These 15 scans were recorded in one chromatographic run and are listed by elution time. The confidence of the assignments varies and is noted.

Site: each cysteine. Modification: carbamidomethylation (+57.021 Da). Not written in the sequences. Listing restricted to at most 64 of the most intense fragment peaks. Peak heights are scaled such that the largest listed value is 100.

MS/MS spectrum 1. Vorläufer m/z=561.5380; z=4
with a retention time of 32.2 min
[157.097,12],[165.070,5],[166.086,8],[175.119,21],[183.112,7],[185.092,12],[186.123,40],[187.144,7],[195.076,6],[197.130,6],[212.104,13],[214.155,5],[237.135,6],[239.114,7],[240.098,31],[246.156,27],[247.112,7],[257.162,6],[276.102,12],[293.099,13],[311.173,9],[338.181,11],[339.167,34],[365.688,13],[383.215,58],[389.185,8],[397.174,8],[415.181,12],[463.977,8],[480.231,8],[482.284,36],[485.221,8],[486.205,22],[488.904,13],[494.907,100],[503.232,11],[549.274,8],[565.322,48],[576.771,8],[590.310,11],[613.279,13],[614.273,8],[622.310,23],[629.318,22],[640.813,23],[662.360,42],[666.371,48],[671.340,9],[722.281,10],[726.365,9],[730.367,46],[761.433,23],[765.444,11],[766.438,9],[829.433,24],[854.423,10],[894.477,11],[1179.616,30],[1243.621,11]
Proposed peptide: QQVM(ox)QIAGKPSTEVTM(ox)VHAR
Confidence in the match: very likely, 90%
Other candidates: -
Modified residues: oxidation on M4 and oxidation on M16 | Explained intensity: 66% | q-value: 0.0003
Assignments:
  383.215 y(3)
  565.322 y(5)-CH4SO
  666.371 y(6)-CH4SO
  730.367 y(6)
  186.123 int. GK
  482.284 y(4)
  339.167 b(3)-NH3
  240.098 b(2)-NH3
  1179.616 y(11)-CH4SO
  246.156 y(2)
  829.433 y(7)
  622.310 y(11)++
  629.318 y(5)
  486.205 b(4)-NH3
  175.119 y(1)
  365.688 y(6)++
  613.279 b(5)-H2O
  415.181 int. PSTE
  157.097 int. PS-CO
  276.102 int. M(ox)Q
  185.092 int. PS
  894.477 y(8)-CH4SO
  590.310 y(11)-CH4SO++
  1243.621 y(11)
  338.181 b(3)-H2O
  503.232 b(4)
  854.423 b(8)-H2O
  726.365 b(6)-H2O
  389.185 int. M(ox)QI
  485.221 b(4)-H2O
  247.112 int. VM(ox)
  239.114 b(2)-H2O
  237.135 int. VH
  257.162 int. AGK

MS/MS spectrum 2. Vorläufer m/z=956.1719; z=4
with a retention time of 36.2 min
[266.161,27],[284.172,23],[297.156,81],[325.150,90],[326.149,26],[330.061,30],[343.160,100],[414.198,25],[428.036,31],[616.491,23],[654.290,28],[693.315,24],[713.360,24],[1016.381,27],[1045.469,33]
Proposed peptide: ENVAPNNVDNSQINSGSGGTTGSTMTQDNMSSNEVHK
Confidence in the match: toss-up, 60%
Other candidates: -
Assignments:
  343.160 b(3)
  325.150 b(3)-H2O
  1045.469 y(9)
  266.161 y(2)-H2O
  414.198 b(4)
  713.360 y(6)
  284.172 y(2)

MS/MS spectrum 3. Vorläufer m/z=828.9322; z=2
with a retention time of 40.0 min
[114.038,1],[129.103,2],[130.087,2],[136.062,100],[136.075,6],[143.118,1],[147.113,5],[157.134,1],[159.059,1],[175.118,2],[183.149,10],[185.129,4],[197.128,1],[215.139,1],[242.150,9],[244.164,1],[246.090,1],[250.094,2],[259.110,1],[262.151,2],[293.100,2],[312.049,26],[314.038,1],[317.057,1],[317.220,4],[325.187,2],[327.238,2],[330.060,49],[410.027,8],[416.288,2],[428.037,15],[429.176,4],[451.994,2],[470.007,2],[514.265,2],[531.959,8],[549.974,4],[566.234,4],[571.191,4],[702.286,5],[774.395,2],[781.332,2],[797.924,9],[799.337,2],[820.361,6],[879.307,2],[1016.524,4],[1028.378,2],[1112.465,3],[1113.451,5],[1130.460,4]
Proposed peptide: LAGLTGQNEDQNVGIK
Confidence in the match: very likely, 90%
Other candidates: -
Modified residues: none | Explained intensity: 9% | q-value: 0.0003
Assignments:
  242.150 b(3)
  147.113 y(1)
  317.220 y(3)
  185.129 b(2)
  129.103 y(1)-H2O
  130.087 y(1)-NH3
  416.288 y(4)
  157.134 a(2)

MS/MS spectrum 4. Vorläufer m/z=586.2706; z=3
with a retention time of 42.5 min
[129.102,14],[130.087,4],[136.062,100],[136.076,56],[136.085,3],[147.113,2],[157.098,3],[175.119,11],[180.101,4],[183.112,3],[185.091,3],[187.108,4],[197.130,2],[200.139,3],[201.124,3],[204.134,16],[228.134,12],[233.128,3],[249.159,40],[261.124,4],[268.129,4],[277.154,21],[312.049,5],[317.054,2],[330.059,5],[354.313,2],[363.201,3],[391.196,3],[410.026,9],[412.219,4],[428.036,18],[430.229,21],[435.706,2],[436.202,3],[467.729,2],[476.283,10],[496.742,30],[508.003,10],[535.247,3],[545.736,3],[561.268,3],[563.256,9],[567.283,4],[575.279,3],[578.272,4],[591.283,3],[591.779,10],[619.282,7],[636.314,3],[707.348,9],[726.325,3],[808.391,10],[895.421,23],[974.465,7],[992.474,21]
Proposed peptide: GGIYLYPSTAS(ph)HPEGK
Confidence in the match: very likely, 85%
Other candidates: GGIYLYPST(ph)ASHPEGK - long shot, 5%
The peaks do not settle the modification site.
Modified residues: phosphorylation on S11 | Explained intensity: 57%
Assignments for the leading candidate:
  136.076 immonium Y
  249.159 int. IY-CO
  496.742 y(10)-H3PO4++
  895.421 y(9)-H3PO4
  430.229 y(4)
  277.154 int. IY
  992.474 y(10)-H3PO4
  204.134 y(2)
  129.102 y(1)-H2O
  228.134 b(3)
  808.391 y(8)-H3PO4
  707.348 y(7)-H3PO4
  187.108 y(2)-NH3
  130.087 y(1)-NH3
  261.124 int. YP
  567.283 y(5)
  412.219 y(4)-H2O
  578.272 y(11)-H3PO4++
  391.196 b(4)
  157.098 int. PS-CO
  545.736 y(10)++
  363.201 a(4)
  233.128 int. YP-CO
  636.314 y(6)-H3PO4
  200.139 a(3)
  185.091 int. PS
  147.113 y(1)

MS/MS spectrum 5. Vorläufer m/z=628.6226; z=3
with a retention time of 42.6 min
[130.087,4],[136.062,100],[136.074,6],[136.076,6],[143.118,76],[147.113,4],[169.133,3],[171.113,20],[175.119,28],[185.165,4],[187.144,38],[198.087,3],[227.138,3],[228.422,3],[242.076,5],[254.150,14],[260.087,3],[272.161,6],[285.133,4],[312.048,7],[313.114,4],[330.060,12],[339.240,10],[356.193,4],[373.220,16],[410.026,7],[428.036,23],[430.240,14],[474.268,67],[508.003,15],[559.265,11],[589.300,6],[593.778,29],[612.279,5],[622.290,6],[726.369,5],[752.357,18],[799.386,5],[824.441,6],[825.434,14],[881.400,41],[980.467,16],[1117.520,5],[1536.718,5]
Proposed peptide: GITINTS(ph)HVEYDTPTR
Confidence in the match: very likely, 90%
Other candidates: GITINT(ph)SHVEYDTPTR - long shot, 5%
The peaks do not settle the modification site.
Modified residues: phosphorylation on S7 | Explained intensity: 54%
Assignments for the leading candidate:
  143.118 a(2)
  474.268 y(4)
  881.400 y(7)
  593.778 y(10)-H3PO4++
  175.119 y(1)
  171.113 b(2)
  752.357 y(6)
  373.220 y(3)
  980.467 y(8)
  254.150 b(3)-H2O
  559.265 y(9)++
  136.076 immonium Y
  589.300 y(5)
  272.161 b(3)
  1117.520 y(9)
  356.193 y(3)-NH3

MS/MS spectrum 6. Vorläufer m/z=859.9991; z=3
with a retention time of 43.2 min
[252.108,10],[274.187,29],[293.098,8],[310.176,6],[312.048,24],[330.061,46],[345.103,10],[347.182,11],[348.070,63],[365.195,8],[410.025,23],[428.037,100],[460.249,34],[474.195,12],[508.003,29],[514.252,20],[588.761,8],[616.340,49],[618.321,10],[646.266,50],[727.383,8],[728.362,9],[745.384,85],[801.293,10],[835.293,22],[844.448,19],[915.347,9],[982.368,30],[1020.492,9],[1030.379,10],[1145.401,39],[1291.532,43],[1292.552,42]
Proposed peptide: SRDDES(ph)ENDDFDDNVEGVGEVR
Confidence in the match: likely, 75%
Other candidates: S(ph)RDDESENDDFDDNVEGVGEVR - long shot, 15%
The peaks do not settle the modification site.
Assignments for the leading candidate:
  745.384 y(7)
  616.340 y(6)
  1145.401 b(10)-H3PO4
  460.249 y(4)
  274.187 y(2)
  844.448 y(8)
  474.195 b(4)
  801.293 b(7)-H3PO4
  1030.379 b(9)-H3PO4
  345.103 int. NDD
  915.347 b(8)-H3PO4
  728.362 y(7)-NH3

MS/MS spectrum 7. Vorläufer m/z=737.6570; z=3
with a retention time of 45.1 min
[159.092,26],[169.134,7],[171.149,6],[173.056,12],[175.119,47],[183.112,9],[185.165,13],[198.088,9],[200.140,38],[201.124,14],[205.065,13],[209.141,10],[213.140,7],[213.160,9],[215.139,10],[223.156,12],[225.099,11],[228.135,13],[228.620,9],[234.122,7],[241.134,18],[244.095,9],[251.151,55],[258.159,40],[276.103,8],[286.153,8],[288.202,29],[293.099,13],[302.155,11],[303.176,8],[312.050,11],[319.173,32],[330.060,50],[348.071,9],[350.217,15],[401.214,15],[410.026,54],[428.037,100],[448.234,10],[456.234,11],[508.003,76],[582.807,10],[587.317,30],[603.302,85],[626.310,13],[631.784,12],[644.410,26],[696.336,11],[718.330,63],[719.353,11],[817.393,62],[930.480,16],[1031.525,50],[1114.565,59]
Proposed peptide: GDAGM(ox)FDVSHM(ox)TIVDFHGSR
Confidence in the match: near certain, 99%
Other candidates: -
Modified residues: oxidation on M5 and oxidation on M11 | Explained intensity: 36% | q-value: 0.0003
Assignments:
  603.302 y(5)
  718.330 y(6)
  817.393 y(7)
  1114.565 y(10)-CH4SO
  1031.525 y(9)
  175.119 y(1)
  319.173 y(3)
  930.480 y(8)
  173.056 b(2)
  456.234 y(4)
  302.155 y(5)++
  228.620 y(4)++
  244.095 b(3)
  276.103 int. AGM(ox)

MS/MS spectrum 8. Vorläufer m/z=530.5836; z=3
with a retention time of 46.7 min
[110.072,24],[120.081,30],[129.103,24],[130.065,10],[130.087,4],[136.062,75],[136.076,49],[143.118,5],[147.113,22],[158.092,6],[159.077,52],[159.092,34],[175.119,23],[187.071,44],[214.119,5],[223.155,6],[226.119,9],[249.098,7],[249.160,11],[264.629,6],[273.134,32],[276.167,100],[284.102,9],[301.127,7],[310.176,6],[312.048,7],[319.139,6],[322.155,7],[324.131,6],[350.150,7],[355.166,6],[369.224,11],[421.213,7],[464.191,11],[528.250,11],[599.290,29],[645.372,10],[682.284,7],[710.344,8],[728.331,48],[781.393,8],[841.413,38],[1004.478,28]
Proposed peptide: DAVNWYIEAHDTR
Confidence in the match: likely, 70%
Other candidates: DAVNWYLEAHDTR - long shot, 30%
Mass alone cannot separate the I and L versions.
Assignments for the leading candidate:
  276.167 y(2)
  159.077 a(2)
  136.076 immonium Y
  728.331 y(6)
  187.071 b(2)
  841.413 y(7)
  159.092 immonium W
  273.134 int. NW-CO
  599.290 y(5)
  1004.478 y(8)
  110.072 immonium H
  175.119 y(1)
  528.250 y(4)
  464.191 int. NWY
  350.150 int. WY
  322.155 int. WY-CO
  301.127 int. NW
  421.213 y(7)++
  158.092 y(1)-NH3
  264.629 y(4)++
  324.131 int. AHD
  214.119 int. VN

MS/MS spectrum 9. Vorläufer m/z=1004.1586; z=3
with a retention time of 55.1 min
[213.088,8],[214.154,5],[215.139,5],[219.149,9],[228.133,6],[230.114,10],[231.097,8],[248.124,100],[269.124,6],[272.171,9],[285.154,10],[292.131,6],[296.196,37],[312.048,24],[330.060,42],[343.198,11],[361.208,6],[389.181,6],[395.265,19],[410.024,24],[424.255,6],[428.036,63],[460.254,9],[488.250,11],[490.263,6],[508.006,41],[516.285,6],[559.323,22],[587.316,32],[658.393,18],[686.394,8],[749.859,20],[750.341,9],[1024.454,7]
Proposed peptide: AGYPVVVSAGAGSTATSLSAQNSSSDNGLLTQ
Confidence in the match: toss-up, 60%
Other candidates: -
Assignments:
  248.124 y(2)
  296.196 int. PVV
  587.316 b(6)
  559.323 a(6)
  395.265 int. PVVV
  658.393 a(7)
  488.250 b(5)
  343.198 y(3)-H2O
  230.114 y(2)-H2O
  285.154 int. NGL
  460.254 a(5)
  686.394 b(7)
  231.097 y(2)-NH3
  361.208 y(3)
  292.131 b(3)
  389.181 b(4)

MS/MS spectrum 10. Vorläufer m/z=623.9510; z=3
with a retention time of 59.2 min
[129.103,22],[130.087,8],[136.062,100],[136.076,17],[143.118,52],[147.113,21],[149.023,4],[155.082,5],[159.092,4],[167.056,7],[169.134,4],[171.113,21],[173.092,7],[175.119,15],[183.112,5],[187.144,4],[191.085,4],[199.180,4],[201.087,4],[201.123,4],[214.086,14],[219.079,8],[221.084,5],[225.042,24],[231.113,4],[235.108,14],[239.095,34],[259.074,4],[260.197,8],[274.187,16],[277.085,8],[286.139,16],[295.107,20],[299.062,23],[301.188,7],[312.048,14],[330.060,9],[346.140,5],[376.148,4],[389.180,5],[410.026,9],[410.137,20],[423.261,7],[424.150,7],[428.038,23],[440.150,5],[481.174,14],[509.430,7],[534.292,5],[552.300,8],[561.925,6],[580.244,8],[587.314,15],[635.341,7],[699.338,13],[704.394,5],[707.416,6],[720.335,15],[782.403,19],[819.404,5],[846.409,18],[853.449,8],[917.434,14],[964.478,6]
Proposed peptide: AVDFM(ox)ASSQAFM(ox)EYLK
Confidence in the match: near certain, 99%
Other candidates: -
Modified residues: oxidation on M5 and oxidation on M12 | Explained intensity: 37% | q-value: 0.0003
Assignments:
  143.118 a(2)
  129.103 y(1)-H2O
  147.113 y(1)
  171.113 b(2)
  410.137 int. DFM(ox)
  782.403 y(6)-CH4SO
  846.409 y(6)
  136.076 immonium Y
  286.139 b(3)
  481.174 int. DFM(ox)A
  699.338 y(5)
  853.449 y(7)-CH4SO
  580.244 b(5)
  130.087 y(1)-NH3
  552.300 y(4)
  260.197 y(2)
  423.261 y(3)
  635.341 y(5)-CH4SO
  440.150 int. M(ox)EY
  534.292 y(4)-H2O

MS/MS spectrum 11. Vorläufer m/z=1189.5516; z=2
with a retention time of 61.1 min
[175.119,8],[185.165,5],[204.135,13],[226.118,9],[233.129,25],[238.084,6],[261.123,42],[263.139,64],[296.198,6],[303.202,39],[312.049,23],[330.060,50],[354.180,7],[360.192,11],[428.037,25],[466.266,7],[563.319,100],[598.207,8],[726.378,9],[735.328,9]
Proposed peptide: SASDTGNWVNSDGTIFYPYVGK
Confidence in the match: toss-up, 60%
Other candidates: -
Assignments:
  563.319 y(5)
  303.202 y(3)
  204.135 y(2)
  360.192 int. PYV
  726.378 y(6)
  466.266 y(4)

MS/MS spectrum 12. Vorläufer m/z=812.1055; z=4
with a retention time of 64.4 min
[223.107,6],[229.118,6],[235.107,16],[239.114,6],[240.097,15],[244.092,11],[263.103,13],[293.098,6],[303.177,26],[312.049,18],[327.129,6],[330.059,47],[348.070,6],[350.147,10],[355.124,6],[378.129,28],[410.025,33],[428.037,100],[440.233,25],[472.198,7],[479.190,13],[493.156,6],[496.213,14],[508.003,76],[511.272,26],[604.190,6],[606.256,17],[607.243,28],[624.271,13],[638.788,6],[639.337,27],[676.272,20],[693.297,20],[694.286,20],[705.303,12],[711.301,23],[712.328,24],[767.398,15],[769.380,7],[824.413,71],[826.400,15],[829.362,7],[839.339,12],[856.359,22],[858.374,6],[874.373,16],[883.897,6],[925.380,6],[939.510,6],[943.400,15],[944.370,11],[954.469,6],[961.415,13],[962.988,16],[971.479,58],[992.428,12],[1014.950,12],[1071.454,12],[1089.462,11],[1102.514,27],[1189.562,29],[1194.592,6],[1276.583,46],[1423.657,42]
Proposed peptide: QTHEQSYSQQDFDDIFSSMFGQQAHQR
Confidence in the match: near certain, 99%
Other candidates: -
Modified residues: none | Explained intensity: 67% | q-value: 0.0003
Assignments:
  824.413 y(7)
  971.479 y(8)
  1276.583 y(11)
  1423.657 y(12)
  1189.562 y(10)
  607.243 b(5)-NH3
  378.129 int. DFD
  1102.514 y(9)
  639.337 y(5)
  511.272 y(4)
  303.177 y(2)
  440.233 y(3)
  712.328 y(12)++
  711.301 b(6)
  856.359 b(7)-H2O
  694.286 b(6)-NH3
  693.297 b(6)-H2O
  606.256 b(5)-H2O
  874.373 b(7)
  235.107 int. FS
  826.400 y(14)++
  943.400 b(8)-H2O
  767.398 y(6)
  240.097 b(4)-NH3++
  496.213 b(4)
  263.103 int. DF
  961.415 b(8)
  624.271 b(5)
  479.190 b(4)-NH3
  1014.950 y(17)++
  1071.454 b(9)-H2O
  944.370 b(8)-NH3
  1089.462 b(9)
  244.092 int. QD
  350.147 b(3)-NH3
  472.198 b(8)-H2O++
  954.469 y(8)-NH3
  883.897 y(15)++
  493.156 int. DFDD
  229.118 int. DI
  239.114 int. TH
  638.788 y(11)++

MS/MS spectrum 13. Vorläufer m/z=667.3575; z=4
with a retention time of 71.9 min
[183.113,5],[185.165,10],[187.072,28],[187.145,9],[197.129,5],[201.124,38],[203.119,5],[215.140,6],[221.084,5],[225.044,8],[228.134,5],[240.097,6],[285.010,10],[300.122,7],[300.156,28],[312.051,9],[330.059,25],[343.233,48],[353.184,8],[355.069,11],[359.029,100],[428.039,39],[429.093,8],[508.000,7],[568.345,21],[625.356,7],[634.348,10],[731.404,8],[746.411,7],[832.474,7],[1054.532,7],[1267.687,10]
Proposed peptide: GELVTVSETLEQILANHTYPQPVK
Confidence in the match: very likely, 90%
Other candidates: -
Modified residues: none | Explained intensity: 32% | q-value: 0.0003
Assignments:
  343.233 y(3)
  187.072 b(2)
  300.156 b(3)
  568.345 y(5)
  1267.687 y(11)
  634.348 y(11)++
  731.404 y(6)
  746.411 y(13)-NH3++

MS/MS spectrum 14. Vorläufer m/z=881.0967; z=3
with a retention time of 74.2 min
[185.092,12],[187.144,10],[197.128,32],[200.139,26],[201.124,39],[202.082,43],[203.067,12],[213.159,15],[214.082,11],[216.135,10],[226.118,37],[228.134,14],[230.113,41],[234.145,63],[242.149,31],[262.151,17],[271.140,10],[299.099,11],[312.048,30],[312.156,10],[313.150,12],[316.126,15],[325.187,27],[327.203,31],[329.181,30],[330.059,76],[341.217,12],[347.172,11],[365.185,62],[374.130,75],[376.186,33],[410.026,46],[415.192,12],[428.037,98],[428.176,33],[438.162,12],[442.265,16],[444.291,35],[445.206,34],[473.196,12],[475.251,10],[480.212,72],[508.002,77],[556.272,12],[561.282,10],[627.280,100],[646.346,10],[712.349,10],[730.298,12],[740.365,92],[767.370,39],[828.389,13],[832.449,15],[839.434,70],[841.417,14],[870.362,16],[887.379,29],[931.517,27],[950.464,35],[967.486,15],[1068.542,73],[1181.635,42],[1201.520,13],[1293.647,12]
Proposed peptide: DSNGVNSNVTSGSLQLTQVLFDMSK
Confidence in the match: near certain, 99%
Other candidates: -
Modified residues: none | Explained intensity: 60% | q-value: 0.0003
Assignments:
  627.280 y(5)
  740.365 y(6)
  374.130 b(4)
  1068.542 y(9)
  480.212 y(4)
  839.434 y(7)
  234.145 y(2)
  365.185 y(3)
  202.082 int. SN
  1181.635 y(10)
  230.113 int. TQ
  201.124 int. VT
  950.464 y(8)-NH3
  445.206 a(5)
  376.186 int. LFD
  242.149 int. LQ
  329.181 int. SLQ
  887.379 b(9)
  200.139 int. QV-CO
  442.265 int. SLQL
  870.362 b(9)-NH3
  967.486 y(8)
  213.159 int. VL
  316.126 int. NSN
  228.134 int. QV
  473.196 b(5)
  203.067 b(2)
  341.217 int. QVL
  415.192 int. VNSN
  299.099 b(3)-H2O
  347.172 y(3)-H2O
  646.346 y(11)-H2O++
  271.140 int. NGV
  216.135 y(2)-H2O

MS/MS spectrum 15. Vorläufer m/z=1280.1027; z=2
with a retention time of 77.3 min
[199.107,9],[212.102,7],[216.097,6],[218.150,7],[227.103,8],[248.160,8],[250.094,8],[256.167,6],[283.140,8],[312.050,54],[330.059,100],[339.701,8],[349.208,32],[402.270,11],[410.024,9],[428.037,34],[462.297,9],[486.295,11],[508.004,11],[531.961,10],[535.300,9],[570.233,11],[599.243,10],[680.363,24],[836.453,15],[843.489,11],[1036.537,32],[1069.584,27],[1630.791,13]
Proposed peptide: NTQTGNWQAYDMIAEGVSMITTK
Confidence in the match: very likely, 90%
Other candidates: -
Modified residues: none | Explained intensity: 27% | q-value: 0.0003
Assignments:
  349.208 y(3)
  1036.537 y(10)
  680.363 y(6)
  836.453 y(8)
  599.243 b(6)-NH3
  462.297 y(4)
  248.160 y(2)
  216.097 b(2)

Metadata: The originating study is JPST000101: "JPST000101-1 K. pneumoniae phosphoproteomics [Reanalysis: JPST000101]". The biological source of the sample is Klebsiella pneumoniae. Cleavage enzyme: trypsin. The instrument was TripleTOF 5600.